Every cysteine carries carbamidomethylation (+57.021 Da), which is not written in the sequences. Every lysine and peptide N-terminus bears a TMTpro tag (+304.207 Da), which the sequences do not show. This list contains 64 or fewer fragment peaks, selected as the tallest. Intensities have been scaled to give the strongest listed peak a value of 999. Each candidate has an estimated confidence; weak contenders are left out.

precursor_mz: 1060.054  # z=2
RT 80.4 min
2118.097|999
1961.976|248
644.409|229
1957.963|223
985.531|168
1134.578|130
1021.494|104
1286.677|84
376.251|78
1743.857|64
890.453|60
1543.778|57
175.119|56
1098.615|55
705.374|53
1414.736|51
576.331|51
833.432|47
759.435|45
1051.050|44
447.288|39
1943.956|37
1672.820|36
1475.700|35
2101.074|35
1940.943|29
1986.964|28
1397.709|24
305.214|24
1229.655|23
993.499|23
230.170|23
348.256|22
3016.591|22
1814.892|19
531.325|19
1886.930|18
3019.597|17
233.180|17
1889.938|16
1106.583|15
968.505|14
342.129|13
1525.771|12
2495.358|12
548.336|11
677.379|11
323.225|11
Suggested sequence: AAEEQGMLPEDLSGVIR, almost certain, 99%
PTMs: only the fixed ones; Molecular formula: C84[13C]7H152N22[15N]2O31S; Share of listed intensity explained: 50%; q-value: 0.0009; From protein: Guanine nucleotide-binding protein G(i) subunit alpha-2 (Gnai2, P04897); Taxon: Rattus norvegicus; Precursor neutral mass: 2118.093 Da
Explained peaks: 175.119 y1 | 305.214 whole tag | 342.129 int PED | 348.256 a1 | 376.251 b1 | 447.288 b2 | 531.325 y5 | 548.336 a3 | 576.331 b3 | 644.409 y6 | 677.379 a4 | 705.374 b4 | 759.435 y7 | 833.432 b5 | 890.453 b6 | 968.505 y9-NH3 | 985.531 y9 | 993.499 a7 | 1021.494 b7 | 1051.050 parent-H2O++ | 1098.615 y10 | 1106.583 a8 | 1134.578 b8 | 1229.655 y11 | 1286.677 y12 | 1397.709 y13-NH3 | 1414.736 y13 | 1475.700 b11 | 1525.771 y14-H2O | 1543.778 y14 | 1672.820 y15 | 1743.857 y16 | 1814.892 b15-NH3

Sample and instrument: Sample species: Rattus norvegicus. Recorded for this sample: material: hippocampus; time: aged (70 weeks old at start); tmt mix: ethanol gavage and water gavage rats; fraction: 14. Protease: trypsin. Analysis was carried out on Q Exactive HF.